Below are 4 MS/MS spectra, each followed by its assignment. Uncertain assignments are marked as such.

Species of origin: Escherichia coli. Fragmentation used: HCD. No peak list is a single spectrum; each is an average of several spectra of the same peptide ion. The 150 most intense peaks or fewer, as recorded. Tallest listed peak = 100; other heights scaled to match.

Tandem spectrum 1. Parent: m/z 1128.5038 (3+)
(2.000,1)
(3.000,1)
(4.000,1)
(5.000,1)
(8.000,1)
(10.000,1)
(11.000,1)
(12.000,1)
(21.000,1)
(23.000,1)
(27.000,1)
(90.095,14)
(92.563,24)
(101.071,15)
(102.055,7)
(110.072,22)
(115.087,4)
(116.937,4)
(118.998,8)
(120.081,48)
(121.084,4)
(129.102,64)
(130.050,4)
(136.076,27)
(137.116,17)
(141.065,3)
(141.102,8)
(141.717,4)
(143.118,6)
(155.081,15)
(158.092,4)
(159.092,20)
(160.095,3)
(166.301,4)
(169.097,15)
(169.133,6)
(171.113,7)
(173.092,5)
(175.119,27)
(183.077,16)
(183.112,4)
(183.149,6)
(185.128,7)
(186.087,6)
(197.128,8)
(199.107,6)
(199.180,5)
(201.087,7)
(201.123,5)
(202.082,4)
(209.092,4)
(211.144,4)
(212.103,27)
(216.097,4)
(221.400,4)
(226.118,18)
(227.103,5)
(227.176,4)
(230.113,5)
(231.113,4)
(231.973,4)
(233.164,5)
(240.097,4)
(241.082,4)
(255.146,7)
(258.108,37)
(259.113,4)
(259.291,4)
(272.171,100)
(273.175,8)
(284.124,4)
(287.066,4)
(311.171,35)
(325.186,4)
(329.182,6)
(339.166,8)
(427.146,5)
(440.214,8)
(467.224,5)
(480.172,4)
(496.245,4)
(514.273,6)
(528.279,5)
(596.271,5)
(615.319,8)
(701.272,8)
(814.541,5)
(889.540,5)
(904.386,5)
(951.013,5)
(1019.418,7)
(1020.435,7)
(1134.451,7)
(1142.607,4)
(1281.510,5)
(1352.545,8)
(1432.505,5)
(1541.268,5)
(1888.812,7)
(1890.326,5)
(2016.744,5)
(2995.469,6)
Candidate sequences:
* EAGVQEADFLANVDKLSEDAFDDQ[+0.9840]C[+57.0215]TGANPR (45%)
* EAGVQEADFLANVDKLSEDAFDDQC[+57.0215]TGAN[+0.9840]PR (40%)
Organism: Escherichia coli
Fragment assignments (best match):
| m/z | ion |
|---|---|
| 175.12 | y1 +R |
| 272.17 | y2 +P |
| 514.27 | y5 +GAN |
| 615.32 | y6 +T |
| 904.39 | y8 +Q[+0.9840]C[+57.0215] |
| 1019.42 | y9 +D |
| 1134.45 | y10 +D |
| 1281.51 | y11 +F |
| 1352.55 | y12 +A |
| 1020.44 | y18(2+) |
| 201.09 | b2 +EA |
| 258.11 | b3 +G |
| 158.09 | y1-NH3 |
| 255.15 | y2-NH3 |
| 183.08 | b2-H2O |
| 240.10 | b3-H2O |
| 339.17 | b4-H2O |
| 467.22 | b5-H2O |
| 596.27 | b6-H2O |
| 102.06 | a1 |
| 173.09 | a2 |
| 230.11 | a3 |
| 101.07 | immonium Q |
| 120.08 | immonium F |
| 121.08 | immonium F+i |
| 259.11 | b3+i |
| 273.18 | y2+i |

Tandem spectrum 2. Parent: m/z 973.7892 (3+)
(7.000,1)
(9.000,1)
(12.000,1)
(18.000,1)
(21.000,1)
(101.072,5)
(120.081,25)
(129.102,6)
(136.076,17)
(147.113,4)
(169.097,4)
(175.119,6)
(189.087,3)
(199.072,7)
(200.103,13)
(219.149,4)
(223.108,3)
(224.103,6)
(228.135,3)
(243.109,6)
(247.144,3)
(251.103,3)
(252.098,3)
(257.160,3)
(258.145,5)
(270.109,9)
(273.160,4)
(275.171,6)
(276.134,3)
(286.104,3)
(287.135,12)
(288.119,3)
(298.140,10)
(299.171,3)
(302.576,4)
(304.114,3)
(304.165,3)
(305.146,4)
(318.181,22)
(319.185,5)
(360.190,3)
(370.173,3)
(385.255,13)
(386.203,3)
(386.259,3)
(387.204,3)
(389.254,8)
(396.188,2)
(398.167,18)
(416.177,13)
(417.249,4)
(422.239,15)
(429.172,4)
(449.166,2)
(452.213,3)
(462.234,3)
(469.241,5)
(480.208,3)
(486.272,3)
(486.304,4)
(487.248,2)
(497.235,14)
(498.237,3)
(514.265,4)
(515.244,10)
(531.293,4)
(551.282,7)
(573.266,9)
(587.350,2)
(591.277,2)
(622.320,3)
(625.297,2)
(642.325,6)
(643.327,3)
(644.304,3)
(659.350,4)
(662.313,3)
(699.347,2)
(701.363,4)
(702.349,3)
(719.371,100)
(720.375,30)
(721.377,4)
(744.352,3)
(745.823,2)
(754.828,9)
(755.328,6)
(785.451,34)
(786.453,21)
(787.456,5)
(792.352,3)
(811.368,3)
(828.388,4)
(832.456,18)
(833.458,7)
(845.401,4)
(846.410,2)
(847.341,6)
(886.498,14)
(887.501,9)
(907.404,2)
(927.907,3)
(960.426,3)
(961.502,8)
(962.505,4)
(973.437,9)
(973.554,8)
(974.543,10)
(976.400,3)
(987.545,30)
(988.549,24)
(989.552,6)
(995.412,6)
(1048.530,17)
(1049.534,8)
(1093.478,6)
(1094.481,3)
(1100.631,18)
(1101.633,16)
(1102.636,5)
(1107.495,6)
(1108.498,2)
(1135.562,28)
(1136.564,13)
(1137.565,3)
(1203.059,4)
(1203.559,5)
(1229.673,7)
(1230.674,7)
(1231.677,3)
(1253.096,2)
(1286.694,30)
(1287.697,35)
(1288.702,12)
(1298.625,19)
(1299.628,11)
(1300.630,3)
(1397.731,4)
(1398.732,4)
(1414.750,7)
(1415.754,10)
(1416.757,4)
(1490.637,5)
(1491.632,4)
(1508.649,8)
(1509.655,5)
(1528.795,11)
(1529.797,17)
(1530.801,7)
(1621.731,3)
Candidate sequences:
* ESAQVFDTKGNESDIYSSEIPAEFQK (99%)
PTMs: none
Elemental formula: C127H191N31O48
Fragment assignments:
| m/z | ion |
|---|---|
| 147.11 | y1 +K |
| 275.17 | y2 +Q |
| 422.24 | y3 +F |
| 551.28 | y4 +E |
| 622.32 | y5 +A |
| 719.37 | y6 +P |
| 360.19 | y6(2+) |
| 832.46 | y7 +I |
| 961.50 | y8 +E |
| 1048.53 | y9 +S |
| 1135.56 | y10 +S |
| 1298.63 | y11 +Y |
| 1203.06 | y21(2+) |
| 288.12 | b3 +ESA |
| 416.18 | b4 +Q |
| 515.24 | b5 +V |
| 662.31 | b6 +F |
| 1508.65 | b14 |
| 754.83 | b14(2+) |
| 1621.73 | b15 +I |
| 811.37 | b15(2+) |
| 129.10 | y1-H2O |
| 257.16 | y2-H2O |
| 258.15 | y2-NH3 |
| 701.36 | y6-H2O |
| 702.35 | y6-NH3 |
| 199.07 | b2-H2O |
| 270.11 | b3-H2O |
| 398.17 | b4-H2O |
| 497.24 | b5-H2O |
| 644.30 | b6-H2O |
| 1490.64 | b14-H2O |
| 745.82 | b14-H2O(2+) |
| 927.91 | b17-NH3(2+) |
| 189.09 | a2 |
| 487.25 | a5 |
| 169.10 | internal PA |
| 200.10 | internal AQ |
| 219.15 | internal VF-CO |
| 223.11 | internal YS-CO |
| 228.14 | internal QV |
| 247.14 | internal VF |
| 251.10 | internal YS |
| 276.13 | internal FQ |
| 286.10 | internal SSE-H2O |
| 287.14 | internal SAQ |
| 298.14 | internal PAE |
| 299.17 | internal AQV |
| 304.11 | internal SSE |
| 386.20 | internal SAQV |
| 573.27 | internal PAEFQ |
| 101.07 | immonium Q |
| 120.08 | immonium F |
| 136.08 | immonium Y |
| 498.24 | b5-H2O+i |
| 720.38 | y6+i |
| 721.38 | y6+2i |
| 755.33 | b14(2+)+i |
| 833.46 | y7+i |
| 962.51 | y8+i |
| 1049.53 | y9+i |
| 1136.56 | y10+i |
| 1137.57 | y10+2i |
| 1203.56 | y21(2+)+i |
| 1299.63 | y11+i |
| 1300.63 | y11+2i |
| 1491.63 | b14-H2O+i |
| 1509.66 | b14+i |

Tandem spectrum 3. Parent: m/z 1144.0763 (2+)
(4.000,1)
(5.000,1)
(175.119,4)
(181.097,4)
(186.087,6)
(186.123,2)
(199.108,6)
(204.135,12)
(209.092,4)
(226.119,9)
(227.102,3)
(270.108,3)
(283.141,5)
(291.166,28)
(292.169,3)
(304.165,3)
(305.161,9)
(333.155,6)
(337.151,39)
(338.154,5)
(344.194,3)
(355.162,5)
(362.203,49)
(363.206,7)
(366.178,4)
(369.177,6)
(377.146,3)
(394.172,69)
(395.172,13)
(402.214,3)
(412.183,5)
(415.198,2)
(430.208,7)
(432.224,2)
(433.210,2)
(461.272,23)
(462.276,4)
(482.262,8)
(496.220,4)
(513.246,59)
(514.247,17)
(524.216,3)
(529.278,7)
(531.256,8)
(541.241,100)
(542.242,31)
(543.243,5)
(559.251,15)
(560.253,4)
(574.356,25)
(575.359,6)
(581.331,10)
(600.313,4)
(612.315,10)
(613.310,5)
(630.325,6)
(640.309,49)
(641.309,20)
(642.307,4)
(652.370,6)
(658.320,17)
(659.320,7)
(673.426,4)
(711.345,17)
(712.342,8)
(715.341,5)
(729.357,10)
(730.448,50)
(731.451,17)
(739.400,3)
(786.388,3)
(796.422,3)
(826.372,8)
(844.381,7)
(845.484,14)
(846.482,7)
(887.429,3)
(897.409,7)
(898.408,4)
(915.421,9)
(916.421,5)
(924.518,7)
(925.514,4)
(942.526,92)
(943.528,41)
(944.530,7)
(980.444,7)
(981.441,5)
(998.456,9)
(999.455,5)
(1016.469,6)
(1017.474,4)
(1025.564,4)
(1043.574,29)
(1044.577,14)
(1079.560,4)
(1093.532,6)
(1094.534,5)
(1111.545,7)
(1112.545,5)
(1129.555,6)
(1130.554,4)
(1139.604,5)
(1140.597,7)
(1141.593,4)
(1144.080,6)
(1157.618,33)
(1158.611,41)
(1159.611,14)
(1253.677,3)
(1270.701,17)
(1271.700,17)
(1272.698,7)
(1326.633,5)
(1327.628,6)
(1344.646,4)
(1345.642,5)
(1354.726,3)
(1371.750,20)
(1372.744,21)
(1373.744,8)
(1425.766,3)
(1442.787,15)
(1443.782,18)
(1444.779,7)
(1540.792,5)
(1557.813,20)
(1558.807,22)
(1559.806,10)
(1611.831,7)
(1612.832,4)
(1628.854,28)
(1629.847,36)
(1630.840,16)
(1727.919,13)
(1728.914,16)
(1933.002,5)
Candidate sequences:
* EPQGFVADATIN[+0.9840]TPN[+0.9840]GVLVASGK (99%)
PTMs: deamidation on N12 and deamidation on N15
Elemental formula: C100H159N25O36
Organism: Escherichia coli
Fragment assignments:
| m/z | ion |
|---|---|
| 204.14 | y2 +GK |
| 291.17 | y3 +S |
| 362.20 | y4 +A |
| 461.27 | y5 +V |
| 574.36 | y6 +L |
| 673.43 | y7 +V |
| 730.45 | y8 +G |
| 845.48 | y9 +N[+0.9840] |
| 942.53 | y10 +P |
| 1043.57 | y11 +T |
| 1158.61 | y12 +N[+0.9840] |
| 1271.70 | y13 +I |
| 1372.74 | y14 +T |
| 1443.78 | y15 +A |
| 1558.81 | y16 +D |
| 1629.85 | y17 +A |
| 1728.91 | y18 +V |
| 1933.00 | y20 +GF |
| 1079.56 | y22(2+) +PQ |
| 227.10 | b2 +EP |
| 355.16 | b3 +Q |
| 412.18 | b4 +G |
| 559.25 | b5 +F |
| 658.32 | b6 +V |
| 729.36 | b7 +A |
| 844.38 | b8 +D |
| 915.42 | b9 +A |
| 1016.47 | b10 +T |
| 1129.56 | b11 +I |
| 1345.64 | b13 +N[+0.9840]T |
| 186.12 | y2-H2O |
| 344.19 | y4-H2O |
| 924.52 | y10-H2O |
| 1025.56 | y11-H2O |
| 1140.60 | y12-H2O |
| 1253.68 | y13-H2O |
| 1354.73 | y14-H2O |
| 1425.77 | y15-H2O |
| 1540.79 | y16-H2O |
| 1611.83 | y17-H2O |
| 209.09 | b2-H2O |
| 337.15 | b3-H2O |
| 394.17 | b4-H2O |
| 541.24 | b5-H2O |
| 640.31 | b6-H2O |
| 711.35 | b7-H2O |
| 826.37 | b8-H2O |
| 897.41 | b9-H2O |
| 998.46 | b10-H2O |
| 1111.55 | b11-H2O |
| 1327.63 | b13-H2O |
| 199.11 | a2 |
| 531.26 | a5 |
| 630.33 | a6 |
| 887.43 | a9 |
| 1144.08 | parent(2+) |
| 186.09 | internal QG |
| 226.12 | internal PQ |
| 270.11 | internal PN[+0.9840]G |
| 283.14 | internal PQG |
| 304.17 | internal GFV |
| 333.16 | internal QGF |
| 369.18 | internal PN[+0.9840]GV |
| 430.21 | internal PQGF |
| 432.22 | internal QGFV |
| 433.21 | internal FVAD |
| 482.26 | internal PN[+0.9840]GVL |
| 529.28 | internal PQGFV |
| 581.33 | internal PN[+0.9840]GVLV |
| 600.31 | internal PQGFVA |
| 292.17 | y3+i |
| 338.15 | b3-H2O+i |
| 363.21 | y4+i |
| 395.17 | b4-H2O+i |
| 462.28 | y5+i |
| 542.24 | b5-H2O+i |
| 543.24 | b5-H2O+2i |
| 560.25 | b5+i |
| 575.36 | y6+i |
| 641.31 | b6-H2O+i |
| 642.31 | b6-H2O+2i |
| 659.32 | b6+i |
| 712.34 | b7-H2O+i |
| 731.45 | y8+i |
| 846.48 | y9+i |
| 898.41 | b9-H2O+i |
| 916.42 | b9+i |
| 925.51 | y10-H2O+i |
| 943.53 | y10+i |
| 944.53 | y10+2i |
| 999.46 | b10-H2O+i |
| 1017.47 | b10+i |
| 1044.58 | y11+i |
| 1112.55 | b11-H2O+i |
| 1130.55 | b11+i |
| 1141.59 | y12-H2O+i |
| 1159.61 | y12+i |
| 1272.70 | y13+i |
| 1373.74 | y14+i |
| 1444.78 | y15+i |
| 1559.81 | y16+i |
| 1612.83 | y17-H2O+i |
| 1630.84 | y17+i |

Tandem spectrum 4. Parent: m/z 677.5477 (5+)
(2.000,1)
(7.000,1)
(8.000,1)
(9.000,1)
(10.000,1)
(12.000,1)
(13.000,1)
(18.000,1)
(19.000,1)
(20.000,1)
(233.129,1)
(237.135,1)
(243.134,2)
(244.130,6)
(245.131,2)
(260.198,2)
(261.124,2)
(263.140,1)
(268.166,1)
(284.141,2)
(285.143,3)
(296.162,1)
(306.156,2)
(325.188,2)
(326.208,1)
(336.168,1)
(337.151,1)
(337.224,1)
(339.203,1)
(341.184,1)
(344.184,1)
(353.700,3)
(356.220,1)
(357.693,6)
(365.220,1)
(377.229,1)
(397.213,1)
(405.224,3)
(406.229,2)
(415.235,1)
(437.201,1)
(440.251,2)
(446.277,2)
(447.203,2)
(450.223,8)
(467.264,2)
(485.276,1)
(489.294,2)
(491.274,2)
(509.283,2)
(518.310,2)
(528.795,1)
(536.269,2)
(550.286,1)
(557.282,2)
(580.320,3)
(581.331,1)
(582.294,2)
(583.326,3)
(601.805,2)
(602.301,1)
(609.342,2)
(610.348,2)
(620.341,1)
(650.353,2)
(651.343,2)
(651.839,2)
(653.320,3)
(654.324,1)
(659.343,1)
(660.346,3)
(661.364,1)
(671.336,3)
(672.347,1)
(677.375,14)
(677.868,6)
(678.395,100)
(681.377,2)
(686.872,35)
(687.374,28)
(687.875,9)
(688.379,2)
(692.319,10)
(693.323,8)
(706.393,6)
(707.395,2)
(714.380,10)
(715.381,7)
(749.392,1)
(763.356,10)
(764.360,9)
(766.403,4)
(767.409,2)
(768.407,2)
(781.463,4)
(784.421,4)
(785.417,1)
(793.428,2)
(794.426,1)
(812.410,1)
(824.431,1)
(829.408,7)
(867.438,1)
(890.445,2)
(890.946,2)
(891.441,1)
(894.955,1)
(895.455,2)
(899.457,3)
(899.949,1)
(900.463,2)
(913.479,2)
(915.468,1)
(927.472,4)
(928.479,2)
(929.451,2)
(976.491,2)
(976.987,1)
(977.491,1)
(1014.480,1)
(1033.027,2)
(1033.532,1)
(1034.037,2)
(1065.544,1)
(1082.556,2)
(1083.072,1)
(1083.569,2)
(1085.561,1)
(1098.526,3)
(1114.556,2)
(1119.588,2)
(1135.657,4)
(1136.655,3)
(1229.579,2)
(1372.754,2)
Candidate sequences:
* ENKLDAIMPAHVIYSDVDPRPASASPYWLK (99%)
PTMs: none
Elemental formula: C154H235N39O45S
Fragment assignments:
| m/z | ion |
|---|---|
| 260.20 | y2 +LK |
| 446.28 | y3 +W |
| 609.34 | y4 +Y |
| 706.39 | y5 +P |
| 353.70 | y5(2+) |
| 793.43 | y6 +S |
| 397.21 | y6(2+) |
| 1119.59 | y10 |
| 1372.75 | y12 +PR |
| 686.87 | y12(2+) |
| 894.96 | y16(2+) |
| 976.49 | y17(2+) +Y |
| 1033.03 | y18(2+) +I |
| 1082.56 | y19(2+) +V |
| 867.44 | y23(3+) |
| 1085.56 | y29(3+) |
| 485.28 | b4 |
| 671.34 | b6 +DA |
| 336.17 | b6(2+) |
| 784.42 | b7 +I |
| 915.47 | b8 +M |
| 1083.57 | b10 +PA |
| 660.35 | b12(2+) +HV |
| 899.46 | b16(2+) |
| 467.26 | b4-H2O |
| 582.29 | b5-H2O |
| 653.32 | b6-H2O |
| 766.40 | b7-H2O |
| 1065.54 | b10-H2O |
| 601.81 | b11-H2O(2+) |
| 890.45 | b16-H2O(2+) |
| 233.13 | internal PY-CO |
| 237.14 | internal HV |
| 245.13 | internal IM |
| 261.12 | internal PY |
| 306.16 | internal PAH |
| 405.22 | internal PAHV |
| 437.20 | internal MPAH |
| 447.20 | internal PYW |
| 509.28 | internal PRPAS |
| 518.31 | internal PAHVI |
| 580.32 | internal PRPASA |
| 681.38 | internal PAHVIY |
| 581.33 | internal PRPASA+i |
| 602.30 | b11-H2O(2+)+i |
| 610.35 | y4+i |
| 654.32 | b6-H2O+i |
| 672.35 | b6+i |
| 687.37 | y12(2+)+i |
| 687.88 | y12(2+)+2i |
| 688.38 | y12(2+)+3i |
| 707.40 | y5+i |
| 767.41 | b7-H2O+i |
| 768.41 | b7-H2O+2i |
| 785.42 | b7+i |
| 794.43 | y6+i |
| 890.95 | b16-H2O(2+)+i |
| 891.44 | b16-H2O(2+)+2i |
| 895.46 | y16(2+)+i |
| 899.95 | b16(2+)+i |
| 900.46 | b16(2+)+2i |
| 976.99 | y17(2+)+i |
| 977.49 | y17(2+)+2i |
| 1033.53 | y18(2+)+i |
| 1034.04 | y18(2+)+2i |
| 1083.07 | y19(2+)+i |